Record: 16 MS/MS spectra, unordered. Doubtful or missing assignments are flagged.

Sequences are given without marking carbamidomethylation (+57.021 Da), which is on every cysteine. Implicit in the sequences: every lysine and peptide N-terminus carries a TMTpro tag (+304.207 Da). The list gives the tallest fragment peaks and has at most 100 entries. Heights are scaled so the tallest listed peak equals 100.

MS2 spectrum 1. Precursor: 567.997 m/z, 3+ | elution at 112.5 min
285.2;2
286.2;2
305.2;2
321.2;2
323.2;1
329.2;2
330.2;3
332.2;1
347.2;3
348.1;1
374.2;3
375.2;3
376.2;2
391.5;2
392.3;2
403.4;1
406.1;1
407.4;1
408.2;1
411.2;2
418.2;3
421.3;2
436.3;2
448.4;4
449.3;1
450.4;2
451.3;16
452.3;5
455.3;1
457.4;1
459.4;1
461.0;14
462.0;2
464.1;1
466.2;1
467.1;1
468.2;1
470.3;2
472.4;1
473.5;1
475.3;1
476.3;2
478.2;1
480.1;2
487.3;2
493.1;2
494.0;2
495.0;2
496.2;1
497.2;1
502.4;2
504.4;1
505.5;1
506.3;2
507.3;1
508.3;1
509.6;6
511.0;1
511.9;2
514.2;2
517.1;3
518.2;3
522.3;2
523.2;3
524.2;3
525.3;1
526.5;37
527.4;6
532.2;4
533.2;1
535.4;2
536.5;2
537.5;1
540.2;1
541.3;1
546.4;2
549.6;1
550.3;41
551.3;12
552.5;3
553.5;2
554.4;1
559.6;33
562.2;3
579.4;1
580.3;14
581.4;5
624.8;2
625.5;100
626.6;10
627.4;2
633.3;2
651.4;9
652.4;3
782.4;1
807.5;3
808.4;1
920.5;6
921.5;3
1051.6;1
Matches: no confident match
Precursor neutral mass: 1700.969 Da

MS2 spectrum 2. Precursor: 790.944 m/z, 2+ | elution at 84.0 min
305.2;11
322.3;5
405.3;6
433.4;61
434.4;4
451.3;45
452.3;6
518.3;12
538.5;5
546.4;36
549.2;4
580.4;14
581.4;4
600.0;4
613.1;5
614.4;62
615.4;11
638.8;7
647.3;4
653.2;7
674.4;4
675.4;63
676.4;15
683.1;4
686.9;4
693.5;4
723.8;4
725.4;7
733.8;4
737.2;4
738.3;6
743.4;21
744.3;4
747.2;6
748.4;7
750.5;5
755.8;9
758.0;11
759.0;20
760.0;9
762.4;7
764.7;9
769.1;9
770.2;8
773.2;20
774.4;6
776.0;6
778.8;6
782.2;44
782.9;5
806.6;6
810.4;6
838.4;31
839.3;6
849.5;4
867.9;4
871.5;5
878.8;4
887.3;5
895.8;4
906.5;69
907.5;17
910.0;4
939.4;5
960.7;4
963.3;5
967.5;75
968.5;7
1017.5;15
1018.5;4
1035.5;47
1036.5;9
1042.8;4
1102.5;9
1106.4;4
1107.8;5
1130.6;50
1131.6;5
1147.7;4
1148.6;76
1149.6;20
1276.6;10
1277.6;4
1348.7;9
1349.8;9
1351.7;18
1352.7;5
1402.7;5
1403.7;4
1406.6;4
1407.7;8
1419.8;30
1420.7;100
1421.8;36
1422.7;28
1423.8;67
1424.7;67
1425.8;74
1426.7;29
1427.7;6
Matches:
1. QIEYEYK [0.85]
2. none of these [0.15]
Elemental formula: C61[13C]14H115N11[15N]4O21; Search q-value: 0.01; Precursor neutral mass: 1579.873 Da
Matched peaks: 1148.6 = y6, 967.5 = b5, 906.5 = y4, 675.4 = b3, 614.4 = y2, 433.4 = b1 or y1-18, 1130.6 = b6, 1035.5 = y5, 451.3 = y1, 782.2 = precursor-18(2+), 546.4 = b2, 838.4 = b4, 743.4 = y3, 1149.6 = y6+i, 907.5 = y4+i, 676.4 = b3+i, 1017.5 = y5-18, 518.3 = a2 or y5(2+), 615.4 = y2+i, 1036.5 = y5+i, 1102.5 = a6, 725.4 = y3-18, 968.5 = b5+i, 452.3 = y1+i, 405.3 = a1, 839.3 = b4+i, 744.3 = y3+i, 647.3 = a3

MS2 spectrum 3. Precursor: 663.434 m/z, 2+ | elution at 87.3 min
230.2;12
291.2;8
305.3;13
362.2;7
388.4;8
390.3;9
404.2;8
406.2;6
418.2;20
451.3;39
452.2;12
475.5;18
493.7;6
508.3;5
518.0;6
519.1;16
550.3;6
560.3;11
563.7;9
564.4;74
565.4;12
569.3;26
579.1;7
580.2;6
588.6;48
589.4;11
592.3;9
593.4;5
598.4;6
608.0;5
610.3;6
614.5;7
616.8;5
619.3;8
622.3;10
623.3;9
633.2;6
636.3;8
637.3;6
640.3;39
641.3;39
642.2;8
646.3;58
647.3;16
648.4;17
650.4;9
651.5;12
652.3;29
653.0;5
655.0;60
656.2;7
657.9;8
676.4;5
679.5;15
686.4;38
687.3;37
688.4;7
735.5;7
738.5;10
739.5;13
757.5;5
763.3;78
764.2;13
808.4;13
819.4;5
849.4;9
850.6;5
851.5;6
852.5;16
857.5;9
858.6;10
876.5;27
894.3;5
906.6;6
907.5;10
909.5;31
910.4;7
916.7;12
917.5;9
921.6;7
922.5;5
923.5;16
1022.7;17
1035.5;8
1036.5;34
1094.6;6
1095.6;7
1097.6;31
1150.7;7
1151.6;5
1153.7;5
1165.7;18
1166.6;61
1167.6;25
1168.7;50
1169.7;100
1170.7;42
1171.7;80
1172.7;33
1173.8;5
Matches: unassigned
Precursor neutral mass: 1324.853 Da

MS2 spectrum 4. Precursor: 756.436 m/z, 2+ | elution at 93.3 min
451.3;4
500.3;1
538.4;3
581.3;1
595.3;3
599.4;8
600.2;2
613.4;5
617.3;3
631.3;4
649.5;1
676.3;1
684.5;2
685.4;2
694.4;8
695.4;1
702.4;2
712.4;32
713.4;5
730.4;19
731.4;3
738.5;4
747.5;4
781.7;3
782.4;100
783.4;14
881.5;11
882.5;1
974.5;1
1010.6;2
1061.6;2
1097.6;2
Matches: unknown
Precursor neutral mass: 1510.857 Da

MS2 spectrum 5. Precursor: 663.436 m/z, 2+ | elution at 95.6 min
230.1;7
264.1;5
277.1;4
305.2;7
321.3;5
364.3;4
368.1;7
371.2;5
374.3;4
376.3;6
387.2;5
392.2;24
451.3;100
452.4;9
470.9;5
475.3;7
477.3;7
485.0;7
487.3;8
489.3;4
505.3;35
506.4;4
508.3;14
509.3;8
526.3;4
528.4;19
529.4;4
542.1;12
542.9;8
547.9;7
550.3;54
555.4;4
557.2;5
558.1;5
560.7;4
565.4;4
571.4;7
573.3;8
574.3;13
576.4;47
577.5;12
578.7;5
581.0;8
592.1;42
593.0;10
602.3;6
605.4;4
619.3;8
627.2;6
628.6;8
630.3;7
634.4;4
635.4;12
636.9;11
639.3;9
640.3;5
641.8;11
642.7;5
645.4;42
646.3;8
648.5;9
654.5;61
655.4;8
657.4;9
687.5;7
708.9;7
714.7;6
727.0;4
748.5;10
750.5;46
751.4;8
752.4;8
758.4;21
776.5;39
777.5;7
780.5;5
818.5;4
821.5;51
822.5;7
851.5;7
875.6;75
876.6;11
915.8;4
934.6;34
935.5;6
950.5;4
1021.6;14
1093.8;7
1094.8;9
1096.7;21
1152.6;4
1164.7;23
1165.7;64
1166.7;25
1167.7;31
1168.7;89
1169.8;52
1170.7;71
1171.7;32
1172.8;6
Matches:
1. SIASLVK [0.40]
2. none of these [0.60]
Precursor neutral mass: 1324.857 Da
Matched peaks: 451.3 = y1, 875.6 = b6, 654.5 = precursor-18(2+), 550.3 = y2, 821.5 = y5, 576.4 = b3, 750.5 = y4, 645.4 = b4-18 or y3-18, 776.5 = b5, 505.3 = b2, 934.6 = y6, 392.2 = b1, 758.4 = b5-18, 635.4 = a4, 577.5 = b3+i, 876.6 = b6+i, 748.5 = a5, 452.4 = y1+i, 751.4 = y4+i, 487.3 = b2-18, 822.5 = y5+i, 777.5 = b5+i, 477.3 = a2, 935.5 = y6+i, 364.3 = a1, 506.4 = b2+i

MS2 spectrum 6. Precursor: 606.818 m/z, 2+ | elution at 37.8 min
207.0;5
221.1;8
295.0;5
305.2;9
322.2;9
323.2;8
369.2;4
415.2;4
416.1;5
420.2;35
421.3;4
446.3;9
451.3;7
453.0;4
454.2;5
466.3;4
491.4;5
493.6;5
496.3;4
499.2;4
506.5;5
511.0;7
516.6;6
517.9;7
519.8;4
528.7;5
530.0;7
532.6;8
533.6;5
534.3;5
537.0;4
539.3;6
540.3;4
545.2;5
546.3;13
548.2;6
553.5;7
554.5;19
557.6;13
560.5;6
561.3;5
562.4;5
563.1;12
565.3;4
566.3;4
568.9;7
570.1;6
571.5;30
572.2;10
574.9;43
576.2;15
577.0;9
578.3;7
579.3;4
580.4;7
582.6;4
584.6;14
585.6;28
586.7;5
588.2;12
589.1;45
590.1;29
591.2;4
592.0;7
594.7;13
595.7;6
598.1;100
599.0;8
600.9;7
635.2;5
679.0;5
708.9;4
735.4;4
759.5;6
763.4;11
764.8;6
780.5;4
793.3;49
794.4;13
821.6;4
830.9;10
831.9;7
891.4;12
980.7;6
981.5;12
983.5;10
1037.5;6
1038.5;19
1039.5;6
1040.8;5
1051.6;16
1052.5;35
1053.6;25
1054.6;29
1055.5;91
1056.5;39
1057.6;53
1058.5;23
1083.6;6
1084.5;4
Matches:
1. DNTQQFR [0.65]
2. none of these [0.35]
Precursor neutral mass: 1211.621 Da
Matched peaks: 598.1 = precursor-18(2+), 793.3 = y6, 420.2 = b1, 1038.5 = b6, 794.4 = y6+i, 891.4 = b5, 763.4 = b4, 305.2 = y2-17, 322.2 = y2, 1039.5 = b6+i, 534.3 = b2, 635.2 = b3, 421.3 = b1+i

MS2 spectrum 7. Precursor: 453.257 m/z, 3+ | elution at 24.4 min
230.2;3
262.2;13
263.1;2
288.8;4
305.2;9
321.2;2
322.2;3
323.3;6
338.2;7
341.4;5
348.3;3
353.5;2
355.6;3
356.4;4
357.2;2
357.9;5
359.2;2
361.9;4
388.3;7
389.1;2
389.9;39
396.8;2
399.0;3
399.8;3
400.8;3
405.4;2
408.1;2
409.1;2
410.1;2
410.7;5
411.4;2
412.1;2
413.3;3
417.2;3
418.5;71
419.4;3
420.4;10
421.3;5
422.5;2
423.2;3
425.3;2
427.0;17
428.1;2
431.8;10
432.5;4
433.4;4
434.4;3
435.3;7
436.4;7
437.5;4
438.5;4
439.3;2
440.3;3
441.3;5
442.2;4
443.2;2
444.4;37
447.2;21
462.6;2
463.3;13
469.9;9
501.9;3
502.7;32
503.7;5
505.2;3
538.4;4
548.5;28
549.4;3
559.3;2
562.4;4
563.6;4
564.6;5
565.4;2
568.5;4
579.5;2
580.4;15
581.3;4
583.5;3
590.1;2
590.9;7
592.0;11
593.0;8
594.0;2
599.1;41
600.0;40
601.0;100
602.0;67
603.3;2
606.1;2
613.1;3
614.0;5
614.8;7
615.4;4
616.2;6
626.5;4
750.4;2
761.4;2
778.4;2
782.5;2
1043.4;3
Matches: no confident match
Precursor neutral mass: 1356.749 Da

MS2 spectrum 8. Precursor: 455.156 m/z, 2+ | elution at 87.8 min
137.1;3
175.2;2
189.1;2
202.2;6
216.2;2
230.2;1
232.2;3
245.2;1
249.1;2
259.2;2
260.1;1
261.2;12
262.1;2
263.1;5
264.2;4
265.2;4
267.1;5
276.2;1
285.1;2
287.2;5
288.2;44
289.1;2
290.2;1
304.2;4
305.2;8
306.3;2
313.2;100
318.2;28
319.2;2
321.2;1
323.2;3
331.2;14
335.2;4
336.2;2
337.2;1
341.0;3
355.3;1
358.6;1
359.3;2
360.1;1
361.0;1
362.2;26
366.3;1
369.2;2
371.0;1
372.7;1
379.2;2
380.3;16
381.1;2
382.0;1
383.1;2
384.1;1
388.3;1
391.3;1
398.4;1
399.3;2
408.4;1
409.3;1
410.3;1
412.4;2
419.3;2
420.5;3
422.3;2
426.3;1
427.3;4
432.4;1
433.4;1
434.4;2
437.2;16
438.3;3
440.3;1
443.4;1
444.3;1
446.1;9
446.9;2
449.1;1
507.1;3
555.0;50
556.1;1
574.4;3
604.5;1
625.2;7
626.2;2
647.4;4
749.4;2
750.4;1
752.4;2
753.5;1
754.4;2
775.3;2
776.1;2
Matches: unassigned
Precursor neutral mass: 908.297 Da

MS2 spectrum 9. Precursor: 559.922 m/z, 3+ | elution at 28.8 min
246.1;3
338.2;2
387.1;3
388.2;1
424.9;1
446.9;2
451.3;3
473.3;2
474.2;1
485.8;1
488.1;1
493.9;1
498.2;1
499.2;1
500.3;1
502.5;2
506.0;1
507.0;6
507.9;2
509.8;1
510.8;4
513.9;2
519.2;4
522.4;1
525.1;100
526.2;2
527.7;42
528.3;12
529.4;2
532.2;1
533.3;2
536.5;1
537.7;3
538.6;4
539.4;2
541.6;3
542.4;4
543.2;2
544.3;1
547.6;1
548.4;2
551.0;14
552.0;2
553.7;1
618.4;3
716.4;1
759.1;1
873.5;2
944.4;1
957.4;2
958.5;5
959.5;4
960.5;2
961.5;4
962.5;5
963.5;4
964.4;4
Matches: no reliable match
Precursor neutral mass: 1676.744 Da

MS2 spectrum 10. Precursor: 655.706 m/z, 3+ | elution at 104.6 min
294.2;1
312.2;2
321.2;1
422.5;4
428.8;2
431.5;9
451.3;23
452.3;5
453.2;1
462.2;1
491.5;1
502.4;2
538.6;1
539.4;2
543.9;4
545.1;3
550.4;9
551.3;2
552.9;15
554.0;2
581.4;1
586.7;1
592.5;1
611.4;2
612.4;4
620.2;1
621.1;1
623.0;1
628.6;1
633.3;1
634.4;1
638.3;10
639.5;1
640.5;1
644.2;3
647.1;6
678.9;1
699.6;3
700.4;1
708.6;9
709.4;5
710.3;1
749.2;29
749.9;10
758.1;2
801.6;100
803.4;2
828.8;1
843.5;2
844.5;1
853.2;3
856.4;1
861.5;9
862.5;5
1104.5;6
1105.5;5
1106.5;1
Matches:
1. TM[+15.9949]GVM[+15.9949]FTPLTVK [0.80]
2. none of these [0.20]
Precursor neutral mass: 1964.096 Da
Matched peaks: 749.2 = b11-18(2+), 451.3 = y1, 552.9 = b7(2+), 550.4 = y2, 431.5 = y5(2+), 708.6 = b10(2+), 861.5 = y5, 1104.5 = b7, 452.3 = y1+i, 862.5 = y5+i, 709.4 = b4, 543.9 = b7-18(2+), 551.3 = y2+i, 502.4 = b6(2+), 710.3 = b4+i

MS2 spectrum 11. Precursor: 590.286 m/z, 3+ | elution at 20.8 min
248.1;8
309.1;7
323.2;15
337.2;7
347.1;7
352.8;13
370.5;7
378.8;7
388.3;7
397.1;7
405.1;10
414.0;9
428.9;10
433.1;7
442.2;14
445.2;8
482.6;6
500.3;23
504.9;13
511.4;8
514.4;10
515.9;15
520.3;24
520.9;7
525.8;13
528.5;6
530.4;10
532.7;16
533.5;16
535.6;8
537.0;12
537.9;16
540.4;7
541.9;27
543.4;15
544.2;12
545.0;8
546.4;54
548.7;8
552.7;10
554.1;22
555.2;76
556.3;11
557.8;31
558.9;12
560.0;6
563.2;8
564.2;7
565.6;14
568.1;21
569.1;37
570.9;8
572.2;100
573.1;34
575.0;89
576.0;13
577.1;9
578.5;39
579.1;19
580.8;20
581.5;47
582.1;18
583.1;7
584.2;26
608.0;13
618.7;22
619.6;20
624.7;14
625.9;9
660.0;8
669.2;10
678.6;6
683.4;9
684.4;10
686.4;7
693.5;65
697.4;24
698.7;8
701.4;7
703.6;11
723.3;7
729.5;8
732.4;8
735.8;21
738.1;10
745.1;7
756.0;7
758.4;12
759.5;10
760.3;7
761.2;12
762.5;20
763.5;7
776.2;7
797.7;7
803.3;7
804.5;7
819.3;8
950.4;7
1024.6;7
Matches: unknown
Precursor neutral mass: 1767.836 Da

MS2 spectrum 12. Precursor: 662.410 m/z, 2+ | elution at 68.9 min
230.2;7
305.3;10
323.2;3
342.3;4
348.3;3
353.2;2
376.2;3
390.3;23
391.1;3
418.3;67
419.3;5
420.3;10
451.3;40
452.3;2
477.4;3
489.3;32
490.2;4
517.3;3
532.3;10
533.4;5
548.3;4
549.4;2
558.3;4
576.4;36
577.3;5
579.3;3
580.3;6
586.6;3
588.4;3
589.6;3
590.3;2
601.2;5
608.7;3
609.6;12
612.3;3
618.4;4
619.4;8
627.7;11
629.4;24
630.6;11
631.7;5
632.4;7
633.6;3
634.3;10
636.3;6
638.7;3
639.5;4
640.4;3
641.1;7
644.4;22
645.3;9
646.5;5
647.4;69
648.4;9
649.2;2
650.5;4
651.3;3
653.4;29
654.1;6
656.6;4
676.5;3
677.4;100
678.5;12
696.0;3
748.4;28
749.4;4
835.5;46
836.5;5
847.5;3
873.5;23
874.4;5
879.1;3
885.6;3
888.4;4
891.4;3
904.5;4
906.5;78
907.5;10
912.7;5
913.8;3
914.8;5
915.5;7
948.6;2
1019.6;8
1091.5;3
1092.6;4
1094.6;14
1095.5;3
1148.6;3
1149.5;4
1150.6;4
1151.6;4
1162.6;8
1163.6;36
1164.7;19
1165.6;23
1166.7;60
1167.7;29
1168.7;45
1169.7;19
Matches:
1. IASAPEK [0.95]
Elemental formula: C47[13C]14H104N10[15N]4O17; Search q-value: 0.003; Precursor neutral mass: 1322.805 Da
Matched peaks: 677.4 = y3, 906.5 = y6, 647.4 = b4, 418.3 = b1 or y5(2+), 835.5 = y5, 451.3 = y1, 576.4 = b3, 489.3 = b2, 653.4 = precursor-18(2+), 748.4 = y4, 629.4 = b4-18, 390.3 = a1, 873.5 = b6, 678.5 = y3+i, 630.6 = b4-18+i, 907.5 = y6+i, 648.4 = b4+i, 619.4 = a4, 580.3 = y2, 577.3 = b3+i, 836.5 = y5+i, 874.4 = b6+i, 749.4 = y4+i, 490.2 = b2+i, 558.3 = b3-18, 548.3 = a3, 452.3 = y1+i

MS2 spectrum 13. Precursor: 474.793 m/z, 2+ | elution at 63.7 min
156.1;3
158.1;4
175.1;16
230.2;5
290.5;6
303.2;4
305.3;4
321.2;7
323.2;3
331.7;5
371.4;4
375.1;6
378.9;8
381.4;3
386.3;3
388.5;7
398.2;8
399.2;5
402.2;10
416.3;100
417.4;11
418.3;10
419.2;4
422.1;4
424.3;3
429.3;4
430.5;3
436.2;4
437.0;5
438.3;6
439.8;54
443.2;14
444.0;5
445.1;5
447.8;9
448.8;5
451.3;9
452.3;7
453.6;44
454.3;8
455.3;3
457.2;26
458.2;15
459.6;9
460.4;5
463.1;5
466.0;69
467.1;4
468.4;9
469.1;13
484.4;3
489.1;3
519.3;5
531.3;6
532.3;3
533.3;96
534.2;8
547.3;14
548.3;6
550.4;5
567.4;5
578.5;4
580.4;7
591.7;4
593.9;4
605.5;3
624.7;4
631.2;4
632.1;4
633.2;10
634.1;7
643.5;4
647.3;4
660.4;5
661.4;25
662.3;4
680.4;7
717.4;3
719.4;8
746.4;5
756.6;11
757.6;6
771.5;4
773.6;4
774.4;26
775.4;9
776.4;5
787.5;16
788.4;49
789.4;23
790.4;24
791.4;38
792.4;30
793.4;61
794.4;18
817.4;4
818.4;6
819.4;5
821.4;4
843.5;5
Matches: unidentified
Precursor neutral mass: 947.571 Da

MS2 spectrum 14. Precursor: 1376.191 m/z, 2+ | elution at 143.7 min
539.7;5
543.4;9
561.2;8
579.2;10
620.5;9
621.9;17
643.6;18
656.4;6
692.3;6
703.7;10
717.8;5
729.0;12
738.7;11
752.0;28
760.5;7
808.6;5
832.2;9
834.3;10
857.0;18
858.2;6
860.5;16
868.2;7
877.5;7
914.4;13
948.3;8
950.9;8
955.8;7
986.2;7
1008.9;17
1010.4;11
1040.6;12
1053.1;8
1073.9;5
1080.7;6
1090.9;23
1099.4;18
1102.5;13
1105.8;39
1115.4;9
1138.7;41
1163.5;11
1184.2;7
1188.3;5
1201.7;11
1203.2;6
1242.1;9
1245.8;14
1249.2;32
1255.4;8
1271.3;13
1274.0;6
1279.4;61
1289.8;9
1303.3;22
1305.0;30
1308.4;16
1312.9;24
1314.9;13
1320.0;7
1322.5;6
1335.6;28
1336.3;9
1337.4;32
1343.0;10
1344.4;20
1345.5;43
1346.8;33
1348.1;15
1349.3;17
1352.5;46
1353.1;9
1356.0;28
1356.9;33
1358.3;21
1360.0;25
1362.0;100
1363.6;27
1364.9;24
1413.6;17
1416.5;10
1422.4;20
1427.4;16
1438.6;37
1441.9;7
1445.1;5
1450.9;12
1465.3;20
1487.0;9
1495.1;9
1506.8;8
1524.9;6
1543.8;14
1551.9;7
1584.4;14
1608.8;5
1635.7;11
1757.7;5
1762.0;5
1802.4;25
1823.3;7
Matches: no peptide assigned
Precursor neutral mass: 2750.367 Da

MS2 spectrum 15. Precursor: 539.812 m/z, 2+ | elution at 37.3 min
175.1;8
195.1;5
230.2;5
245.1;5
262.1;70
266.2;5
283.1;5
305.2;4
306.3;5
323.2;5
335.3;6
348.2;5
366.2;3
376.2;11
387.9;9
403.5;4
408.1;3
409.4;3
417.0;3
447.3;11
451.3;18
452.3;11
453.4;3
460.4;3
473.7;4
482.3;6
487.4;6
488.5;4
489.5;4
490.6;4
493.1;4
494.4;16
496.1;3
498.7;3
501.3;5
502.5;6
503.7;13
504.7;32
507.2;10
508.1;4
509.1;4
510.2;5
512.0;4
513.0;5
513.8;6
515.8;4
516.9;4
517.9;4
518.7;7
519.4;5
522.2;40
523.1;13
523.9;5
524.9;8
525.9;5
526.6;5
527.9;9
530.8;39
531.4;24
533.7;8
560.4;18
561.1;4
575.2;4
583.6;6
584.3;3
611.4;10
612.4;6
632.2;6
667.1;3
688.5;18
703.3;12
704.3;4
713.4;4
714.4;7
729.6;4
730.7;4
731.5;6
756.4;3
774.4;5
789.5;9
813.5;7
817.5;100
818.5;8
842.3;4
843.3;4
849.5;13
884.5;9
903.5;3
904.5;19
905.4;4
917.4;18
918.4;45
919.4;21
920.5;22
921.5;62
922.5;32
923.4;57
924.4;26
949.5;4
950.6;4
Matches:
1. AALQESR [0.70]
2. none of these [0.30]
Precursor neutral mass: 1077.609 Da
Matched peaks: 817.5 = b5, 262.1 = y2, 530.8 = precursor-18(2+), 904.5 = b6, 560.4 = b3, 688.5 = b4, 703.3 = y6, 376.2 = b1, 447.3 = b2, 789.5 = a5, 175.1 = y1, 818.5 = b5+i, 632.2 = y5, 245.1 = y2-17, 501.3 = y4-18, 348.2 = a1, 905.4 = b6+i, 704.3 = y6+i

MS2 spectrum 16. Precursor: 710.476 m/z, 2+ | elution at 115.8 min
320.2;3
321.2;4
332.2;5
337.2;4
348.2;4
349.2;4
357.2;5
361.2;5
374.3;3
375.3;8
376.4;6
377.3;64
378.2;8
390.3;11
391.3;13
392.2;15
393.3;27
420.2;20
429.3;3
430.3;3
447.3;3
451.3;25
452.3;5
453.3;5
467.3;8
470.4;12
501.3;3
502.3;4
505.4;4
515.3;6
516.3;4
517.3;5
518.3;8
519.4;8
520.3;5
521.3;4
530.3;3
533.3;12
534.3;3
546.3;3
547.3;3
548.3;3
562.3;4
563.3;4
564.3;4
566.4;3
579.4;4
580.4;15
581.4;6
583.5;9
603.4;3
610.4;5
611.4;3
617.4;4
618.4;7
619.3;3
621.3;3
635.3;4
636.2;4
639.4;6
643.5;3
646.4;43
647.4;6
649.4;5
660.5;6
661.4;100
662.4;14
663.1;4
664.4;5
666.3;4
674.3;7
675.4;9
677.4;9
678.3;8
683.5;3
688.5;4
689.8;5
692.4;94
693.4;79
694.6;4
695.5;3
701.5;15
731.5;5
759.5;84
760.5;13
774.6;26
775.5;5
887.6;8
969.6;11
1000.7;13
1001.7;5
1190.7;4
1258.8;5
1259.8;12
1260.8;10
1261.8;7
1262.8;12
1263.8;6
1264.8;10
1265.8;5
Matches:
1. DLLLPIK [0.85]
2. none of these [0.15]
Elemental formula: C55[13C]14H120N10[15N]4O16; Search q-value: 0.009; Precursor neutral mass: 1418.937 Da
Matched peaks: 661.4 = y3, 759.5 = b4, 646.4 = b3, 774.6 = y4, 451.3 = y1, 420.2 = b1, 392.2 = a1, 701.5 = precursor-18(2+), 662.4 = y3+i, 1000.7 = y6, 760.5 = b4+i, 533.3 = b2, 969.6 = b6, 887.6 = y5, 618.4 = a3, 647.4 = b3+i, 515.3 = b2-18, 452.3 = y1+i, 731.5 = a4, 775.5 = y4+i, 1001.7 = y6+i, 505.4 = a2, 643.5 = y3-18, 534.3 = b2+i

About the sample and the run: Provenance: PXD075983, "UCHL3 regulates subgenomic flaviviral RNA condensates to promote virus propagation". This one is from Homo sapiens. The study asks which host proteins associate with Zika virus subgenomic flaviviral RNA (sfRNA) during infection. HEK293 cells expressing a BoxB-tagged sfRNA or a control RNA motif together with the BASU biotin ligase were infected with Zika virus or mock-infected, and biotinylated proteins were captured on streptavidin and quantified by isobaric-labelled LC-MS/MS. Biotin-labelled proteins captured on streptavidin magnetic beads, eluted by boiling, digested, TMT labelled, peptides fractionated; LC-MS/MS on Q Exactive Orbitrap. Sample conditions: strain: HEK293; material: streptavidin pulldown of cell lysate; extract: biotinylated proteins (BASU proximity labelling, streptavidin enrichment); mixed conditions: ZIKV sfRNA-BoxB or control RNA motif, Zika virus or mock infection. Proteolysis was carried out with trypsin. Acquisition details: instrument Q Exactive HF, fragmentation CID. MS2 resolution: low (0.5 m/z tolerance).